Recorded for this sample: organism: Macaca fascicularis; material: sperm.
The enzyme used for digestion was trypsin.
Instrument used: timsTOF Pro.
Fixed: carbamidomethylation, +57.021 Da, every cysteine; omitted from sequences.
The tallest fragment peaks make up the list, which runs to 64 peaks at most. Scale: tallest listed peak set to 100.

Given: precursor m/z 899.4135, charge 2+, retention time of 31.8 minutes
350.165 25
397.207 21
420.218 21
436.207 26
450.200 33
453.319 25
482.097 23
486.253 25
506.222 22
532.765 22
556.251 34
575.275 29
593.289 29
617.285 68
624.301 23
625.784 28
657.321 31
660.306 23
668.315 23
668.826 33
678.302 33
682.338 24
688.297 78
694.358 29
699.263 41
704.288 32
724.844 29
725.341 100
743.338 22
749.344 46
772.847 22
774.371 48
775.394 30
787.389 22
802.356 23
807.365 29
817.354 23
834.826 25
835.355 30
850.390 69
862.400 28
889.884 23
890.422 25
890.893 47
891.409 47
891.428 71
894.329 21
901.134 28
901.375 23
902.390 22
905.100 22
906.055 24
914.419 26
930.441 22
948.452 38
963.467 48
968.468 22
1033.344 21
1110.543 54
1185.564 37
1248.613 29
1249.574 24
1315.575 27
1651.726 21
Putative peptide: SYVNSHFITAEECLK, probability 99%
Elemental formula: C79H120N20O26S
Calculated monoisotopic mass: 1796.8403 Da
Intensity explained: 37%
Backbone bonds with an ion: 11 of 14
Residues whose order the peaks leave open: S1-Y2, N4-S5, C13-L14
Fragment matches: 350.165 b3; 420.218 y3; 624.301 y10++; 660.306 y5-H2O; 678.302 y5; 688.297 b6; 724.844 y12++; 749.344 y6; 774.371 y13++; 807.365 a7; 817.354 b7-H2O; 835.355 b7; 850.390 y7; 890.422 precursor-H2O++; 890.893 precursor-NH3++; 930.441 b8-H2O; 948.452 b8; 963.467 y8; 1110.543 y9; 1249.574 b11; 1651.726 b14